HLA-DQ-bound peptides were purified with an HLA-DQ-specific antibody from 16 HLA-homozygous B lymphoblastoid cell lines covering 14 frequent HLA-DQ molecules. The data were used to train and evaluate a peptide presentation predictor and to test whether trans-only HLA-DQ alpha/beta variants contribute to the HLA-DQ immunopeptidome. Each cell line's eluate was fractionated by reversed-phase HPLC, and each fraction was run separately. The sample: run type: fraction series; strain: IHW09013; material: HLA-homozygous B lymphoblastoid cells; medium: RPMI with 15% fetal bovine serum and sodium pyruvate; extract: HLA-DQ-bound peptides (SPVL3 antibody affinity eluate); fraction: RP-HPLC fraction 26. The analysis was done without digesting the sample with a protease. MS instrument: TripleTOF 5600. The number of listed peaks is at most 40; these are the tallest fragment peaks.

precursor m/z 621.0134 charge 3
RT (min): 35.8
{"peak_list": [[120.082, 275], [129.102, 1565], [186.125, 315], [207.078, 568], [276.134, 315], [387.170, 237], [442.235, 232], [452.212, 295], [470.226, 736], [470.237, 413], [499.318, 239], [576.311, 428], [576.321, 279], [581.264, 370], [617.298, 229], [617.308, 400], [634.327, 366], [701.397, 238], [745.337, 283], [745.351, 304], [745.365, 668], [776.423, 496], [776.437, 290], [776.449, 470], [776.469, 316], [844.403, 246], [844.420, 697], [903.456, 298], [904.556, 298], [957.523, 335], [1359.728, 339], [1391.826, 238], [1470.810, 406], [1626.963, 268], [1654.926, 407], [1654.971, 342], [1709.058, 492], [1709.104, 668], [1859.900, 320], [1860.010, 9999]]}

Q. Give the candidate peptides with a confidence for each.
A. (-17.03)-QTKEFQVLKSLGKLAMG
ID confidence: almost certain, 99%

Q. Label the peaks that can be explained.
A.
120.082	immonium F
207.078	y2
442.235	a4
452.212	b4-18
470.226	b4
470.237	b8-18^2+
576.321	y6
617.298	b5
745.351	b6
776.437	y8
844.420	b7
904.556	y9
957.523	b8
1391.826	y13
1470.810	b13
1626.963	a15
1654.971	b15

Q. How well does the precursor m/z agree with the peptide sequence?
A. Calculation gives m/z 621.0132, hence an error of +0.2 ppm.

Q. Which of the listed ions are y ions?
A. y2, y6, y8, y9 and y13.

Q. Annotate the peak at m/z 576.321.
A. The annotation at m/z 576.321 is y6, which stands for the last 6 residues (GKLAMG), charge 1+.